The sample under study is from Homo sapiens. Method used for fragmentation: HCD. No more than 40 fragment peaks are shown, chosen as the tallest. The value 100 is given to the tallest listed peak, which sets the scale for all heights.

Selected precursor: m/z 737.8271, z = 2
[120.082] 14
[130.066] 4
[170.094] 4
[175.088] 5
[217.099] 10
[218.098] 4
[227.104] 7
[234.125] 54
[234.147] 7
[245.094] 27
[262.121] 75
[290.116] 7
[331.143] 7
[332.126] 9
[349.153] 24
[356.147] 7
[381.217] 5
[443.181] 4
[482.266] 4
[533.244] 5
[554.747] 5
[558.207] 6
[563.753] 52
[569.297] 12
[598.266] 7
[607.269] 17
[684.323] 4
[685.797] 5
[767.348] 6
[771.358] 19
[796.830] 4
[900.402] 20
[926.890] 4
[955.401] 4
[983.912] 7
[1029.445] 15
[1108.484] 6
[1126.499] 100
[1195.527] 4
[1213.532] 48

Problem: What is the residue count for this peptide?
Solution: Residues: 13.

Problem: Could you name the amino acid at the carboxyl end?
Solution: That is lysine (K).

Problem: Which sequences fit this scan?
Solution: NFSPEESDSTFSK [almost certain, 99%]

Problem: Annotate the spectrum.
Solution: imm F 120.082; int PE 227.104; a2 234.125; y2 234.147; b2-NH3 245.094; b2 262.121; b3-H2O 331.143; b3-NH3 332.126; b3 349.153; int PEE 356.147; y3 381.217; int SPEE 443.181; y4 482.266; y10-H2O²⁺ 554.747; int PEESD 558.207; y10²⁺ 563.753; y5 569.297; y11-H2O²⁺ 598.266; y11²⁺ 607.269; y6 684.323; y7 771.358; y8 900.402; y9 1029.445; y10-H2O 1108.484; y10 1126.499; y11-H2O 1195.527; y11 1213.532

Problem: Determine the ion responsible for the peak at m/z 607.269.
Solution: For m/z 607.269, the assignment is y11²⁺: the last 11 residues (SPEESDSTFSK), charge 2+.